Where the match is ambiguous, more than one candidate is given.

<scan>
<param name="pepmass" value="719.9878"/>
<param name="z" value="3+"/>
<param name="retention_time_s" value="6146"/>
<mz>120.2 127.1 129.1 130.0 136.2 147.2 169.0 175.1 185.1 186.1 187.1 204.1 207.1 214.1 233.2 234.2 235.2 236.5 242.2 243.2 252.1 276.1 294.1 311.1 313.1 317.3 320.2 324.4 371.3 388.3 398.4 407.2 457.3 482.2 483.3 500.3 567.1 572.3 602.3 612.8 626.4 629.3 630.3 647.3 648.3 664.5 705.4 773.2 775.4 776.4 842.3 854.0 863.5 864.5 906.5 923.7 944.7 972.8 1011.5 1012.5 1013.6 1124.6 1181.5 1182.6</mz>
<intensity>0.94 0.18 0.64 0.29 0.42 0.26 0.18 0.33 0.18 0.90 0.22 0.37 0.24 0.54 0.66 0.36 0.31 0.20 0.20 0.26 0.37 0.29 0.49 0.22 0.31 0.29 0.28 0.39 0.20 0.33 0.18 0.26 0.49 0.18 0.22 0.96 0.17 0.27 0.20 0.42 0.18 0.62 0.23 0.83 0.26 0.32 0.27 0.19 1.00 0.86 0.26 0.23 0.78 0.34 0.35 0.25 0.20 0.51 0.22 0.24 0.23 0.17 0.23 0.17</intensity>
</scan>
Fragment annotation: 147.2 = y1; 294.1 = y2; 457.3 = y3; 572.3 = y4; 629.3 = y5; 776.4 = y6; 863.5 = y7; 1124.6 = y9; 1181.5 = y10; 252.1 = b2; 500.3 = b4; 647.3 = b5; 324.4 = b5++; 775.4 = b6; 388.3 = b6++; 906.5 = b7; 129.1 = y1-H2O; 276.1 = y2-H2O; 482.2 = b4-H2O; 483.3 = b4-NH3; 120.2 = immonium F; 136.2 = immonium Y; 864.5 = y7 isotope; 1182.6 = y10 isotope
Proposed peptide: HNTFFQMAGNFSFGDYFK (prob. 99%)
PTMs: none
Monoisotopic mass: 2156.9414 Da
Precursor error: +0.1 ppm
Share of listed intensity explained: 50%
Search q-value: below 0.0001
Source protein: Alanine--tRNA ligase (alaS, A0QWQ4)
Location: 80-97
Protein's organism: Mycolicibacterium smegmatis
Neutral mass: 2156.942 Da
Residues whose order the peaks leave open: H1-N2, T3-F4, N10-F11

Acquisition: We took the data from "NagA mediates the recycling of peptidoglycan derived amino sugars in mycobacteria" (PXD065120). Source organism: Mycolicibacterium smegmatis. Sample details: material: whole cells; medium: Middlebrook 7H9; time: mid-exponential phase (OD600 0.8); genotype: wild type. The proteins had been digested by trypsin. The data come from Orbitrap Fusion. Fragment m/z values are accurate only to about 0.5.